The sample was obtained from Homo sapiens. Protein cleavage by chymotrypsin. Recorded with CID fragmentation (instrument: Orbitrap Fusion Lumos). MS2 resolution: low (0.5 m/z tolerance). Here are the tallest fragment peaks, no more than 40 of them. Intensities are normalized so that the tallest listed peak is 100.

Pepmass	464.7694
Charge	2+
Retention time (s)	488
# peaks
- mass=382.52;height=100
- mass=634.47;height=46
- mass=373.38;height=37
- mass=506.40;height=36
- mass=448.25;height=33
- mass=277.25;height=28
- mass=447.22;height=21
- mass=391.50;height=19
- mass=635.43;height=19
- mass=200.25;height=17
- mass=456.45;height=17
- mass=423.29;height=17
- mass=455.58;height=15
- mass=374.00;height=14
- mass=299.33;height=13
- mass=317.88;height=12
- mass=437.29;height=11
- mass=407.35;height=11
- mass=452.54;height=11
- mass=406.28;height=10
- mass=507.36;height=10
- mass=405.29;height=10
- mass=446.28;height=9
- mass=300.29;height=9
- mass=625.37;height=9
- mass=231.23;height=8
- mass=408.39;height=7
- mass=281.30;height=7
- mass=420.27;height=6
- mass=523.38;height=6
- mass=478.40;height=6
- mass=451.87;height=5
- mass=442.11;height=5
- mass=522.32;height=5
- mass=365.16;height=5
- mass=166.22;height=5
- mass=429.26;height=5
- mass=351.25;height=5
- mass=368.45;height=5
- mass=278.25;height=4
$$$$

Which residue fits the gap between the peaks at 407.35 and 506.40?
The spacing of 99.05 matches valine (V), whose residue mass is 99.07.

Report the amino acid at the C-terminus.
Phenylalanine, symbol F.

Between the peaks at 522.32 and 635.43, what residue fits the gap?
A gap of 113.11 fits leucine or isoleucine (L/I), residue mass 113.08.

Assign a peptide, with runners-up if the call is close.
RHIVKEF (confident, 99%)

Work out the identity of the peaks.
m/z 166.22: y1+
m/z 277.25: b2-NH3+ or y2-H2O+
m/z 382.52: b6++
m/z 405.29: y3-H2O+
m/z 406.28: y3-NH3+
m/z 407.35: b3+
m/z 423.29: y3+
m/z 478.40: a4+
m/z 506.40: b4+
m/z 507.36: b4+ isotope
m/z 522.32: y4+
m/z 634.47: b5+
m/z 635.43: y5+